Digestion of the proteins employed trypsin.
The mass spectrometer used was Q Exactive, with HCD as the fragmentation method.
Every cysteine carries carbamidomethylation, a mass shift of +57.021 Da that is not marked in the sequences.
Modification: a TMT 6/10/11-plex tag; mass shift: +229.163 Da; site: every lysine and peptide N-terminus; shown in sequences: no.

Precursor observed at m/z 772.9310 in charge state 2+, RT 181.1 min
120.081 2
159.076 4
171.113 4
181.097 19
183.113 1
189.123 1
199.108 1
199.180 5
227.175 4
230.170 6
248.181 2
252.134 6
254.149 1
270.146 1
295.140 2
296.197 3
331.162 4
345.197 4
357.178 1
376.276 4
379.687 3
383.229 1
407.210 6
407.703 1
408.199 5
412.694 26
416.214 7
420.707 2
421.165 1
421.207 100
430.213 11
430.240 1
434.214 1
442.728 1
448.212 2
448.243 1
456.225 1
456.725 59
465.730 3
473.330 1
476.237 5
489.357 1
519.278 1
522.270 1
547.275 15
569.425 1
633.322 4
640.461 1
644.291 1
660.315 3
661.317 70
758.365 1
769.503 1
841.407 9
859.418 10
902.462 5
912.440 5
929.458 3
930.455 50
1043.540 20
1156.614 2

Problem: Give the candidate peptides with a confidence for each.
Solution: DMANPTALLLSAV
Assignment confidence: 99%

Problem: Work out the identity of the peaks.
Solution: y2-18 = 171.113 | y2 = 189.123 | cleaved tag = 230.170 | internal PTA-18 = 252.134 | internal PTA = 270.146 | b1 = 345.197 | internal PTAL = 383.229 | a2 = 448.243 | b2 = 476.237 | a3 = 519.278 | b3 = 547.275 | a4 = 633.322 | b4-17 = 644.291 | b4 = 661.317 | b5 = 758.365 | b6-18 = 841.407 | b6 = 859.418 | a7 = 902.462 | b7-18 = 912.440 | b7 = 930.455 | b8 = 1043.540 | b9 = 1156.614

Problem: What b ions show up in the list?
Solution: b1, b2, b3, b4, b5, b6, b7, b8 and b9.

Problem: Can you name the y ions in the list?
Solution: y2.